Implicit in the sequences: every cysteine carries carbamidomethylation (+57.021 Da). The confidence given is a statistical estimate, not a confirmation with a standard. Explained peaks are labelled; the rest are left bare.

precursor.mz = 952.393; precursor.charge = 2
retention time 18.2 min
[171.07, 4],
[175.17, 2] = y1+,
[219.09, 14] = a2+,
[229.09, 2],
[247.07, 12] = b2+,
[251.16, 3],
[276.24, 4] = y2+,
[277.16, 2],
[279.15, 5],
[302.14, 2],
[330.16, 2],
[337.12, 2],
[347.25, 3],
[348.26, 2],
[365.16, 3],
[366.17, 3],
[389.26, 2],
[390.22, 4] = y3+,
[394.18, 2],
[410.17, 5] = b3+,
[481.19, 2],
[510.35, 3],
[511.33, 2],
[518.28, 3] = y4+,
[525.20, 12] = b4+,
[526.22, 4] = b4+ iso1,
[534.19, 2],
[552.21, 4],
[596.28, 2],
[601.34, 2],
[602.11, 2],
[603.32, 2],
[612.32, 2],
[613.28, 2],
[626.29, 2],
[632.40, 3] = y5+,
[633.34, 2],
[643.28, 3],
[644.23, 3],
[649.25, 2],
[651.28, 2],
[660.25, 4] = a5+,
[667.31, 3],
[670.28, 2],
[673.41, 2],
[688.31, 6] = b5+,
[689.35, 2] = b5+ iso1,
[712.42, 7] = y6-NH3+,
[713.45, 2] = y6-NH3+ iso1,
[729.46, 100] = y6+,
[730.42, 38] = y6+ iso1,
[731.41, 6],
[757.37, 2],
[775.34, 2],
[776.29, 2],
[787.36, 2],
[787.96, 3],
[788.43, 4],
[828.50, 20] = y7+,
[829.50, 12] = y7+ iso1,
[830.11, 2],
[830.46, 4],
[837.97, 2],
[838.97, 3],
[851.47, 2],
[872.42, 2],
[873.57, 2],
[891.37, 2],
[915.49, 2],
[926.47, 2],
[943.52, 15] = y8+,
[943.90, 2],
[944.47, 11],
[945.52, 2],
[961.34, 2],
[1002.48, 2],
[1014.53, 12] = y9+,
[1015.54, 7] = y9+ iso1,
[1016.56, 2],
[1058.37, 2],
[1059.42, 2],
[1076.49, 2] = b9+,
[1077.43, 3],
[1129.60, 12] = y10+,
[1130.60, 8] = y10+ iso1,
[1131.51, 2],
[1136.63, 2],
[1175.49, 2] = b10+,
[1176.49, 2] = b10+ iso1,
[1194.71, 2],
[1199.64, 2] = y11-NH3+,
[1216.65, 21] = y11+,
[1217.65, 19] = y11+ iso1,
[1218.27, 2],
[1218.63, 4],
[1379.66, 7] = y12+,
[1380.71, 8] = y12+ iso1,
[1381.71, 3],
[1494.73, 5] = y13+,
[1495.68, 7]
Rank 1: DMYDYSDADVPNQNTR
Match probability: 99%
Other contenders: none close
Formula: C78H114N22O32S | Explained intensity: 69% | Bonds covered: 14 of 15 | Order not fixed by the main ion series: D1-M2

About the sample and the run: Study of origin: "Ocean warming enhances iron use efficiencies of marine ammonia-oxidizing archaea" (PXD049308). The sample was taken from Nitrosopumilus maritimus SCM1. Experimental condition: strain: SCM1; material: whole cells; medium: trace metal clean medium with 1 mM ammonia. Digestion enzyme: trypsin. Spectra from Orbitrap Fusion. Fragment tolerance: 0.5 m/z.